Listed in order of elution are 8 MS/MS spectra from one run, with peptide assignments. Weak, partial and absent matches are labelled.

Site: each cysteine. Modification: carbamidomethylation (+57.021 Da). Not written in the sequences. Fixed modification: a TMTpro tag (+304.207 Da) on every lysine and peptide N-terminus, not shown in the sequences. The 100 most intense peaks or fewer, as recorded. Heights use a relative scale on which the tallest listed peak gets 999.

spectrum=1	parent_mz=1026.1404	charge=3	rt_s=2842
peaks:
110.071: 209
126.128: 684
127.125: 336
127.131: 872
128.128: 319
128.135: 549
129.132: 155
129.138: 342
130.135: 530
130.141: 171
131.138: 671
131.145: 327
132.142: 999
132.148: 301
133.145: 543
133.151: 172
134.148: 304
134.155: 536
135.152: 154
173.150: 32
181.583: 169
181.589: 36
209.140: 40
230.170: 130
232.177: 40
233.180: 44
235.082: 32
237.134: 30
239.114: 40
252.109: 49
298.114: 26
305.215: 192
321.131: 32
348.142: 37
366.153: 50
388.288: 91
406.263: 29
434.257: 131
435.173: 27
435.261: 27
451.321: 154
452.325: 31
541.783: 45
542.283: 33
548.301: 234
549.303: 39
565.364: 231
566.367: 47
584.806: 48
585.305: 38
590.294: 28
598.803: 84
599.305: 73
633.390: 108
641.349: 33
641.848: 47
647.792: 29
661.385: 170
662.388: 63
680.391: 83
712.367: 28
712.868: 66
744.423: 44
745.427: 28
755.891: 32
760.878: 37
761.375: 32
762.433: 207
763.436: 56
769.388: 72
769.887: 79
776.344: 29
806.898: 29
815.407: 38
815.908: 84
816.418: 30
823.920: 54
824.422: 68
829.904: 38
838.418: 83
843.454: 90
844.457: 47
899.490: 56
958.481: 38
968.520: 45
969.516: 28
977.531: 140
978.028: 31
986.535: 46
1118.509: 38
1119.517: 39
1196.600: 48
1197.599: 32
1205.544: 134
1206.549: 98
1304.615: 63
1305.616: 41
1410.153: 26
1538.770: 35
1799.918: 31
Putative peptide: ENITHS(ph)NNINNHVSCDYDNK
ID confidence: 99%
Close rivals: -
PTMs: phosphorylation on S6; Matched intensity: 86%; Taxon: Plasmodium falciparum
Peak labels: immonium H = 110.071; reporter = 126.128; reporter = 127.125; reporter = 127.131; reporter = 128.128; reporter = 128.135; reporter = 129.132; reporter = 129.138; reporter = 130.135; reporter = 130.141; reporter = 131.138; reporter = 131.145; reporter = 132.142; reporter = 132.148; reporter = 133.145; reporter = 133.151; reporter = 134.148; reporter = 134.155; reporter = 135.152; internal HV-CO = 209.140; internal HV = 237.134; internal TH = 239.114; internal NH = 252.109; tag ion = 305.215; internal NNH = 366.153; a1 = 406.263; b1 = 434.257; b1 iso1 = 435.261; y1 = 451.321; y1 iso1 = 452.325; b7-H3PO4 2+ = 541.783; b7-H3PO4 2+ iso1 = 542.283; b2 = 548.301; b2 iso1 = 549.303; y2 = 565.364; y2 iso1 = 566.367; b8-H3PO4 2+ = 598.803; b8-H3PO4 2+ iso1 = 599.305; a3 = 633.390; b8 2+ = 647.792; b3 = 661.385; b3 iso1 = 662.388; y3 = 680.391; b10-H3PO4 2+ = 712.367; b4-H2O = 744.423; b4-H2O iso1 = 745.427; b4 = 762.433; b4 iso1 = 763.436; b11-H3PO4 2+ = 769.388; b11-H3PO4 2+ iso1 = 769.887; y4 = 843.454; y4 iso1 = 844.457; b5 = 899.490; y5 = 958.481; b6-H3PO4 = 968.520; b6-H3PO4 iso1 = 969.516; y6 = 1118.509; y6 iso1 = 1119.517; b8-H3PO4 = 1196.600; b8-H3PO4 iso1 = 1197.599; y7 = 1205.544; y7 iso1 = 1206.549; y8 = 1304.615; y8 iso1 = 1305.616

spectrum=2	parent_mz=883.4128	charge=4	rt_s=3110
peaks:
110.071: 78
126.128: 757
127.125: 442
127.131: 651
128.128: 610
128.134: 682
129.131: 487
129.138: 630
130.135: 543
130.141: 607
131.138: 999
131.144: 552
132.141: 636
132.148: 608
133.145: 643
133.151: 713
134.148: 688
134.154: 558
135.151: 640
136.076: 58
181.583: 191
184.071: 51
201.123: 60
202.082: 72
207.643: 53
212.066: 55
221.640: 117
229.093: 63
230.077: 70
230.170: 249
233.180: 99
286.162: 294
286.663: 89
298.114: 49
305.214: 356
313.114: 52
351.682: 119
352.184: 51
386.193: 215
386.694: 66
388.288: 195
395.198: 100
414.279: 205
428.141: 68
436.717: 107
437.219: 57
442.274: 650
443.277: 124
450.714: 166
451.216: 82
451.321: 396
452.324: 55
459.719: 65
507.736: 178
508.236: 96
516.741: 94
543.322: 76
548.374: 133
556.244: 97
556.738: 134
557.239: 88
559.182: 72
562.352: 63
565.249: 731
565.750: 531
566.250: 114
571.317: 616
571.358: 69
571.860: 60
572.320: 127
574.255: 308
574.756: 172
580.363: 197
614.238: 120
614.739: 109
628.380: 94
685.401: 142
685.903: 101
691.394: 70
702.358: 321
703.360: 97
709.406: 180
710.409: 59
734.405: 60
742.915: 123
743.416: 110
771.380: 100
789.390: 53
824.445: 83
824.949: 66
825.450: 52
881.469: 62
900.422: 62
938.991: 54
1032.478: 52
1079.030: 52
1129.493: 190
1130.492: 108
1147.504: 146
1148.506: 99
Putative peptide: HEMSENDINS(ph)NNNYDNNKEEK
ID confidence: 99%
Close rivals: -
PTMs: phosphorylation on S10; Matched intensity: 91%; Taxon: Plasmodium falciparum
Peak labels: immonium H = 110.071; reporter = 126.128; reporter = 127.125; reporter = 127.131; reporter = 128.128; reporter = 128.134; reporter = 129.131; reporter = 129.138; reporter = 130.135; reporter = 130.141; reporter = 131.138; reporter = 131.144; reporter = 132.141; reporter = 132.148; reporter = 133.145; reporter = 133.151; reporter = 134.148; reporter = 134.154; reporter = 135.151; immonium Y = 136.076; internal ND-CO = 202.082; b1 2+ = 221.640; internal NN = 229.093; internal ND = 230.077; b2 2+ = 286.162; b2 2+ iso1 = 286.663; tag ion = 305.214; b3 2+ = 351.682; b3 2+ iso1 = 352.184; b4-H2O 2+ = 386.193; b4-H2O 2+ iso1 = 386.694; b4 2+ = 395.198; a1 = 414.279; b1 = 442.274; b1 iso1 = 443.277; b5-H2O 2+ = 450.714; b5-H2O 2+ iso1 = 451.216; y1 = 451.321; y1 iso1 = 452.324; b5 2+ = 459.719; b6-H2O 2+ = 507.736; b6-H2O 2+ iso1 = 508.236; b6 2+ = 516.741; a2 = 543.322; y2-H2O = 562.352; b7-H2O 2+ = 565.249; b7-H2O 2+ iso1 = 565.750; b7-H2O 2+ iso2 = 566.250; b2 = 571.317; y4 2+ = 571.358; y4 2+ iso1 = 571.860; b2 iso1 = 572.320; b7 2+ = 574.255; b7 2+ iso1 = 574.756; y2 = 580.363; y5 2+ = 628.380; y6 2+ = 685.401; y6 2+ iso1 = 685.903; y3-H2O = 691.394; b3 = 702.358; b3 iso1 = 703.360; y3 = 709.406; y3 iso1 = 710.409; y7-NH3 2+ = 734.405; y7 2+ = 742.915; y7 2+ iso1 = 743.416; b4-H2O = 771.380; b4 = 789.390; y8 2+ = 824.445; y8 2+ iso1 = 824.949; y8 2+ iso2 = 825.450; y9 2+ = 881.469; b5-H2O = 900.422; b6 = 1032.478; b7-H2O = 1129.493; b7-H2O iso1 = 1130.492; b7 = 1147.504; b7 iso1 = 1148.506

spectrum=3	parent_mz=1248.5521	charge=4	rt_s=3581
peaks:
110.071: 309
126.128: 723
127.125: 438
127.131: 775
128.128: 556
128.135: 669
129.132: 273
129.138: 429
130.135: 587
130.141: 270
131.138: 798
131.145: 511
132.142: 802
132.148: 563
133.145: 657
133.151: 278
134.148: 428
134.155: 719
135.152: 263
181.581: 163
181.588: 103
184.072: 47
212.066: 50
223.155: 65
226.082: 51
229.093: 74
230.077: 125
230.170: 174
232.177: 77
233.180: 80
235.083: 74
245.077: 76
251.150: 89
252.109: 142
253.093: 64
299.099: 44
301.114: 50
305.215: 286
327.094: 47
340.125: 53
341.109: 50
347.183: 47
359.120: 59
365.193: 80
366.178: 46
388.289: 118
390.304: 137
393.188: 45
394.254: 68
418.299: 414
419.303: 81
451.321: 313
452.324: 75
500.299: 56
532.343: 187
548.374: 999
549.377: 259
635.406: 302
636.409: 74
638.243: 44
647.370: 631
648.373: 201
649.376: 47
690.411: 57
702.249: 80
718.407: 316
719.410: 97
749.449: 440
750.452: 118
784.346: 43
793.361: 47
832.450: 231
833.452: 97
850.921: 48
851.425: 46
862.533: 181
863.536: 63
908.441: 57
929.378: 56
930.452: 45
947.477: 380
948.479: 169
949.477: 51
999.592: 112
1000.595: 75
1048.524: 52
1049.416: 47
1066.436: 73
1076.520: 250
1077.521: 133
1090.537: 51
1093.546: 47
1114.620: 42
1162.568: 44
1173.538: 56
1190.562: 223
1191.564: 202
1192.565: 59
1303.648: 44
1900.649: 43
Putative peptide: LNDANDENIS(ph)NDENNANDENNVNHINHGYNDDHLNSPK
ID confidence: 90%
Close rivals: -
PTMs: phosphorylation on S10; Matched intensity: 91%; Taxon: Plasmodium falciparum
Peak labels: immonium H = 110.071; reporter = 126.128; reporter = 127.125; reporter = 127.131; reporter = 128.128; reporter = 128.135; reporter = 129.132; reporter = 129.138; reporter = 130.135; reporter = 130.141; reporter = 131.138; reporter = 131.145; reporter = 132.142; reporter = 132.148; reporter = 133.145; reporter = 133.151; reporter = 134.148; reporter = 134.155; reporter = 135.152; internal HI-CO = 223.155; internal NN = 229.093; internal ND = 230.077; internal DE = 245.077; internal HI = 251.150; internal NH = 252.109; internal DH = 253.093; internal NDA = 301.114; tag ion = 305.215; internal NDE-H2O = 341.109; internal NDE = 359.120; internal NHI = 365.193; internal DHL = 366.178; a1 = 390.304; b1 = 418.299; b1 iso1 = 419.303; y1 = 451.321; y1 iso1 = 452.324; y6 2+ = 500.299; b2 = 532.343; y2 = 548.374; y2 iso1 = 549.377; y3 = 635.406; y3 iso1 = 636.409; b3 = 647.370; b3 iso1 = 648.373; b3 iso2 = 649.376; a4 = 690.411; b4 = 718.407; b4 iso1 = 719.410; y4 = 749.449; y4 iso1 = 750.452; b5 = 832.450; b5 iso1 = 833.452; y12 2+ = 850.921; y12 2+ iso1 = 851.425; y5 = 862.533; y5 iso1 = 863.536; b6-NH3 = 930.452; b6 = 947.477; b6 iso1 = 948.479; b6 iso2 = 949.477; y6 = 999.592; y6 iso1 = 1000.595; a7 = 1048.524; b7 = 1076.520; b7 iso1 = 1077.521; y7 = 1114.620; a8 = 1162.568; b8-NH3 = 1173.538; b8 = 1190.562; b8 iso1 = 1191.564; b8 iso2 = 1192.565; b9 = 1303.648

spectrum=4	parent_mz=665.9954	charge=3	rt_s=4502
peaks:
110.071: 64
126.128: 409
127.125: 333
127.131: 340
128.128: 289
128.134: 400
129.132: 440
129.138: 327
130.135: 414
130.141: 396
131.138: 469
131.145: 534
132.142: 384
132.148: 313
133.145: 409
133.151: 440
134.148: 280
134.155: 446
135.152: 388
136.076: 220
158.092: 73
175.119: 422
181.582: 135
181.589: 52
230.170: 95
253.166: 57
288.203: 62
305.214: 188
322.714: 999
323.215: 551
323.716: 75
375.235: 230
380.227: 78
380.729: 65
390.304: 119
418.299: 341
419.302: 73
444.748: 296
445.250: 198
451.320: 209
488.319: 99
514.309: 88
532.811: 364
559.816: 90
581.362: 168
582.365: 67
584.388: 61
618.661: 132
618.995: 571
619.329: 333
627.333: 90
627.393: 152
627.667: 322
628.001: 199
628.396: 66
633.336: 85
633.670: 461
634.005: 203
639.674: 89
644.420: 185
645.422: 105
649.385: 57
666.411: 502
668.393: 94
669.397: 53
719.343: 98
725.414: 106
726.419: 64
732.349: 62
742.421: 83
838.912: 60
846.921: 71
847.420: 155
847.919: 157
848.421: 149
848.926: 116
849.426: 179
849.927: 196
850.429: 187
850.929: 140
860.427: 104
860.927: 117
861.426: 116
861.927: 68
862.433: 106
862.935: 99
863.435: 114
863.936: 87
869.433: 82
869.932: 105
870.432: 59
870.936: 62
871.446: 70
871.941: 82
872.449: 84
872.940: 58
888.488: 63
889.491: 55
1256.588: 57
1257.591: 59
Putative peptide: LYSGTS(ph)DEDLRSLR
ID confidence: 65%
Close rivals: LYSGT(ph)SDEDLRSLR - 30%
The fragments leave the site open.
Taxon: Plasmodium falciparum
Peak labels (best match): reporter = 126.128; reporter = 127.125; reporter = 127.131; reporter = 128.128; reporter = 128.134; reporter = 129.132; reporter = 129.138; reporter = 130.135; reporter = 130.141; reporter = 131.138; reporter = 131.145; reporter = 132.142; reporter = 132.148; reporter = 133.145; reporter = 133.151; reporter = 134.148; reporter = 134.155; reporter = 135.152; immonium Y = 136.076; y1-NH3 = 158.092; y1 = 175.119; y2 = 288.203; tag ion = 305.214; y5 2+ = 322.714; y5 2+ iso1 = 323.215; y5 2+ iso2 = 323.716; y3 = 375.235; y6 2+ = 380.227; y6 2+ iso1 = 380.729; a1 = 390.304; b1 = 418.299; b1 iso1 = 419.302; y7 2+ = 444.748; y7 2+ iso1 = 445.250; y4-NH3 = 514.309; b2 = 581.362; b2 iso1 = 582.365; y5-NH3 = 627.393; y5-NH3 iso1 = 628.396; parent-H3PO4 3+ = 633.336; y5 = 644.420; y5 iso1 = 645.422; b3 = 668.393; b3 iso1 = 669.397; b4 = 725.414; b4 iso1 = 726.419; y6-NH3 = 742.421; y7 = 888.488; y7 iso1 = 889.491

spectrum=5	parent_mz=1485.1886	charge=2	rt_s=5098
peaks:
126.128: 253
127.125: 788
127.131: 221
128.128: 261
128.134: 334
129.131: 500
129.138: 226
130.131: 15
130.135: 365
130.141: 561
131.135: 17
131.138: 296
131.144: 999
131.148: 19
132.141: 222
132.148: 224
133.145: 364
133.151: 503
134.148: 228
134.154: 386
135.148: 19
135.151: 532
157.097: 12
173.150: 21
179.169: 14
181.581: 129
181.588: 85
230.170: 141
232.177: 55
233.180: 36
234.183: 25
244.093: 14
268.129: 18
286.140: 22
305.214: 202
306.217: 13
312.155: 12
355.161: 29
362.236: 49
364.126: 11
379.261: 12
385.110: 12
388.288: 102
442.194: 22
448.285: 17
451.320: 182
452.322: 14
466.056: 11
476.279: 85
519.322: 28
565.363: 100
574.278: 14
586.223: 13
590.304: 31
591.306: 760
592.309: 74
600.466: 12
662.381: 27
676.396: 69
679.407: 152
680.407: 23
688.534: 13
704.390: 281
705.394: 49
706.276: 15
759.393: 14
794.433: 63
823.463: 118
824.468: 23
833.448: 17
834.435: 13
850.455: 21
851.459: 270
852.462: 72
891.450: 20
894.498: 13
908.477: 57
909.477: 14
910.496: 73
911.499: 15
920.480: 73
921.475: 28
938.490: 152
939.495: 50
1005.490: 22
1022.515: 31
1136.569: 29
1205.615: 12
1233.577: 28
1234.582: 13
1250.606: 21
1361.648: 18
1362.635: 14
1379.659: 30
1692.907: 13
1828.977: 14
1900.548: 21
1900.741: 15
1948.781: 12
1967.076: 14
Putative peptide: GNDLFSPTSSS(ph)IENNNNDNNK
ID confidence: 30%
Close rivals: GNDLFSPTS(ph)SSIENNNNDNNK - 30%; GNDLFSPTSS(ph)SIENNNNDNNK - 25%; GNDLFSPT(ph)SSSIENNNNDNNK - 15%
The fragments leave the site open.
Taxon: Plasmodium falciparum
Peak labels (best match): reporter = 126.128; reporter = 127.125; reporter = 127.131; reporter = 128.128; reporter = 128.134; reporter = 129.131; reporter = 129.138; reporter = 130.131; reporter = 130.135; reporter = 130.141; reporter = 131.135; reporter = 131.138; reporter = 131.144; reporter = 131.148; reporter = 132.141; reporter = 132.148; reporter = 133.145; reporter = 133.151; reporter = 134.148; reporter = 134.154; reporter = 135.148; reporter = 135.151; internal EN = 244.093; internal SPT-H2O = 268.129; internal SPT = 286.140; tag ion = 305.214; tag ion iso1 = 306.217; b1 = 362.236; a2 = 448.285; y1 = 451.320; y1 iso1 = 452.322; b2 = 476.279; y2 = 565.363; b3-NH3 = 574.278; b3 = 591.306; b3 iso1 = 592.309; y3-NH3 = 662.381; a4 = 676.396; y3 = 679.407; y3 iso1 = 680.407; b4 = 704.390; b4 iso1 = 705.394; y4 = 794.433; a5 = 823.463; a5 iso1 = 824.468; b5-H2O = 833.448; b5-NH3 = 834.435; b5 = 851.459; b5 iso1 = 852.462; y5-NH3 = 891.450; y5 = 908.477; y5 iso1 = 909.477; a6 = 910.496; a6 iso1 = 911.499; b6-H2O = 920.480; b6-H2O iso1 = 921.475; b6 = 938.490; b6 iso1 = 939.495; y6-NH3 = 1005.490; y6 = 1022.515; y7 = 1136.569; b9-H2O = 1205.615; y8-NH3 = 1233.577; y8-NH3 iso1 = 1234.582; y8 = 1250.606; y9-H2O = 1361.648; y9 = 1379.659

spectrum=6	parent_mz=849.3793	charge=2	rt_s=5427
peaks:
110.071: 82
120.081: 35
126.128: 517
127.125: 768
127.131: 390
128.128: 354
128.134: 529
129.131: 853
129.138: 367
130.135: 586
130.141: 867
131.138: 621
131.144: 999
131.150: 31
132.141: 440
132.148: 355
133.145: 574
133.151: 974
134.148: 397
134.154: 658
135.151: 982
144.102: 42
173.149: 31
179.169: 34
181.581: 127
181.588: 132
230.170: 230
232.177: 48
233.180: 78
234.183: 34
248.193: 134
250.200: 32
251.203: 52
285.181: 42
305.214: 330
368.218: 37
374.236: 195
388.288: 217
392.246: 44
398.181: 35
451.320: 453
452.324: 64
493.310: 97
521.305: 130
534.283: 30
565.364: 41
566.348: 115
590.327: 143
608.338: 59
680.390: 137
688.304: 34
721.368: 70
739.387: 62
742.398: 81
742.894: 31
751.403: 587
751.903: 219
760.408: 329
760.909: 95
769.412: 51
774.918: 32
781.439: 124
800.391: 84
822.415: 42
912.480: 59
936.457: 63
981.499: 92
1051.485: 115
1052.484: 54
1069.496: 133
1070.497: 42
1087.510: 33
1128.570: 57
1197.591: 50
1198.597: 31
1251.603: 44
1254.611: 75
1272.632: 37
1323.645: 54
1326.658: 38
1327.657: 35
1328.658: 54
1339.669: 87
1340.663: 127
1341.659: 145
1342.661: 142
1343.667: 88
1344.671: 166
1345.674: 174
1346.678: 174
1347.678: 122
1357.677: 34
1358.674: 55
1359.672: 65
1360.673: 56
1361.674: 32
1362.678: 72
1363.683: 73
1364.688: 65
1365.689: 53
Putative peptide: S(ph)FS(ph)MTNDK
ID confidence: 90%
Close rivals: S(ph)FSMT(ph)NDK - 10%
The fragments leave the site open.
PTMs: phosphorylation on S1 and phosphorylation on S3; Matched intensity: 68%; Taxon: Plasmodium falciparum
Peak labels (best match): immonium F = 120.081; reporter = 126.128; reporter = 127.125; reporter = 127.131; reporter = 128.128; reporter = 128.134; reporter = 129.131; reporter = 129.138; reporter = 130.135; reporter = 130.141; reporter = 131.138; reporter = 131.144; reporter = 131.150; reporter = 132.141; reporter = 132.148; reporter = 133.145; reporter = 133.151; reporter = 134.148; reporter = 134.154; reporter = 135.151; tag ion = 305.214; y1 = 451.320; y1 iso1 = 452.324; b2-H3PO4 = 521.305; y2 = 566.348; y3 = 680.390; b3-H3PO4 = 688.304; y4 = 781.439; parent-H3PO4 2+ = 800.391; y5 = 912.480; y6-H3PO4 = 981.499; y7-H3PO4 = 1128.570

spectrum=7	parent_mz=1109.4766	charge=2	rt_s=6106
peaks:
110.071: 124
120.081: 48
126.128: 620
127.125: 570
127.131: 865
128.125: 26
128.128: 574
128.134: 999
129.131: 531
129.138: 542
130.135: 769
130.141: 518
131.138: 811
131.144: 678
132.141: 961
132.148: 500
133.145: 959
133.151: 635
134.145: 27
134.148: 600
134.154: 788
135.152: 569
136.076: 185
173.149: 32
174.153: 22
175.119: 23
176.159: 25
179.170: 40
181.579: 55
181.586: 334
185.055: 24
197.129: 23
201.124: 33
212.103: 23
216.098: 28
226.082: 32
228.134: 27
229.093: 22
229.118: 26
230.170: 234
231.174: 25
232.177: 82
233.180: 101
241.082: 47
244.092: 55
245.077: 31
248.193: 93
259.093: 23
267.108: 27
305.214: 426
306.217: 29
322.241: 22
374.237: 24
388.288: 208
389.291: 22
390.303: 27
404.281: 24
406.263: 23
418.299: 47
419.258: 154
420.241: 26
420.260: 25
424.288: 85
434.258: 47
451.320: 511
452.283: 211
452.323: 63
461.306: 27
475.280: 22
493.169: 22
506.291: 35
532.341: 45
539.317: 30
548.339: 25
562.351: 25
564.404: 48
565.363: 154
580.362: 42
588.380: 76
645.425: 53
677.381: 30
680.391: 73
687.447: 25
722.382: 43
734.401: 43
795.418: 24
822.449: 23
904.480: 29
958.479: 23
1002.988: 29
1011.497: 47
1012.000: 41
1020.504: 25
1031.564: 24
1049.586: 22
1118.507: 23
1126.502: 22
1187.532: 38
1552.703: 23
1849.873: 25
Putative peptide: FSS(ph)NIS(ph)CYDDNK
ID confidence: 98%
Close rivals: -
PTMs: phosphorylation on S3 and phosphorylation on S6; Matched intensity: 83%; Taxon: Plasmodium falciparum
Peak labels: immonium F = 120.081; reporter = 126.128; reporter = 127.125; reporter = 127.131; reporter = 128.125; reporter = 128.128; reporter = 128.134; reporter = 129.131; reporter = 129.138; reporter = 130.135; reporter = 130.141; reporter = 131.138; reporter = 131.144; reporter = 132.141; reporter = 132.148; reporter = 133.145; reporter = 133.151; reporter = 134.145; reporter = 134.148; reporter = 134.154; reporter = 135.152; immonium Y = 136.076; tag ion = 305.214; tag ion iso1 = 306.217; a1 = 424.288; y1 = 451.320; b1 = 452.283; y1 iso1 = 452.323; b2 = 539.317; y2-NH3 = 548.339; y2 = 565.363; y3 = 680.391; b4-H3PO4 = 722.382; y4 = 795.418; y5 = 958.479; y6 = 1118.507; y7-H3PO4 = 1187.532

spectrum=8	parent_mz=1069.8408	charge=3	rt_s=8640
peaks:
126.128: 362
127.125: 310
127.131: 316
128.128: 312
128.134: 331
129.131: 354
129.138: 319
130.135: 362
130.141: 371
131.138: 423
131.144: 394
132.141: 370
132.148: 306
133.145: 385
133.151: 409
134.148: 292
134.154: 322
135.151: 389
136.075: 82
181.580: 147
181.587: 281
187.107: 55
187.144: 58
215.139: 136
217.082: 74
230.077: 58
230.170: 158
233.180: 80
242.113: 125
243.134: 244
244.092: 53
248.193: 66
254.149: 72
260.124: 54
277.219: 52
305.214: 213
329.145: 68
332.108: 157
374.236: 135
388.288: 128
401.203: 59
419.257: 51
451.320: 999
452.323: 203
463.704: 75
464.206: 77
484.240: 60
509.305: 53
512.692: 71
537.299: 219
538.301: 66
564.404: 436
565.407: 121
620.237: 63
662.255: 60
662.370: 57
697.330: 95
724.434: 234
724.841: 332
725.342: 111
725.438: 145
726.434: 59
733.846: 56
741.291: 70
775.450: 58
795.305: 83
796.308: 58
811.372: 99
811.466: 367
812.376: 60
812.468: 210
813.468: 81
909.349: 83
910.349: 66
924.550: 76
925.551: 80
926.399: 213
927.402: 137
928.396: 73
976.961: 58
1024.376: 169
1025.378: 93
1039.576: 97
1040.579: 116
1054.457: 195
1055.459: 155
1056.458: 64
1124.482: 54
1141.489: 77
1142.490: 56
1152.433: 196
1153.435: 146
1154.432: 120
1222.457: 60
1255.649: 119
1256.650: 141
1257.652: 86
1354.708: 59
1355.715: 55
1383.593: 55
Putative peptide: S(ph)YCNDQSTGTLEIVSEDLSCLK
ID confidence: 99%
Close rivals: -
PTMs: phosphorylation on S1; Matched intensity: 83%; Taxon: Plasmodium falciparum
Peak labels: reporter = 126.128; reporter = 127.125; reporter = 127.131; reporter = 128.128; reporter = 128.134; reporter = 129.131; reporter = 129.138; reporter = 130.135; reporter = 130.141; reporter = 131.138; reporter = 131.144; reporter = 132.141; reporter = 132.148; reporter = 133.145; reporter = 133.151; reporter = 134.148; reporter = 134.154; reporter = 135.151; immonium Y = 136.075; internal VS = 187.107; internal TL-CO = 187.144; internal TL = 215.139; internal SE = 217.082; internal ND = 230.077; internal TGT-H2O = 242.113; internal LE = 243.134; internal DQ = 244.092; internal TGT = 260.124; tag ion = 305.214; internal SED = 332.108; internal GTLE = 401.203; y1 = 451.320; y1 iso1 = 452.323; b2-H3PO4 = 537.299; b2-H3PO4 iso1 = 538.301; y2 = 564.404; y2 iso1 = 565.407; b3-H3PO4 = 697.330; y3 = 724.434; y3 iso1 = 725.438; b3 = 795.305; b3 iso1 = 796.308; b4-H3PO4 = 811.372; y4 = 811.466; b4-H3PO4 iso1 = 812.376; y4 iso1 = 812.468; y4 iso2 = 813.468; b4 = 909.349; b4 iso1 = 910.349; y5 = 924.550; y5 iso1 = 925.551; b5-H3PO4 = 926.399; b5-H3PO4 iso1 = 927.402; b5 = 1024.376; b5 iso1 = 1025.378; y6 = 1039.576; y6 iso1 = 1040.579; b6-H3PO4 = 1054.457; b6-H3PO4 iso1 = 1055.459; b6-H3PO4 iso2 = 1056.458; b7-H3PO4 = 1141.489; b7-H3PO4 iso1 = 1142.490; b6 = 1152.433; b6 iso1 = 1153.435; b6 iso2 = 1154.432; y8 = 1255.649; y8 iso1 = 1256.650; y8 iso2 = 1257.652; y9 = 1354.708; y9 iso1 = 1355.715

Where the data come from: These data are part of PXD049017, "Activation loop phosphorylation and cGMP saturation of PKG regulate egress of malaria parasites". Sampled organism(s): Plasmodium falciparum 3D7. Recorded for this sample: strain: 3D7; material: schizonts; treatment: compound 2 for 2 h then washout for 15 min; extract: phosphopeptides (SMOAC TiO2 and Fe-NTA), high pH reversed-phase fraction; tmt mix: PKG-GFP control, pkg T695A and pkg T695E lines (rapamycin treated), 3 biological x 2 technical replicates; fraction: 4. Proteolytic enzyme: trypsin. Fragment spectra were generated by HCD and measured on Orbitrap Eclipse.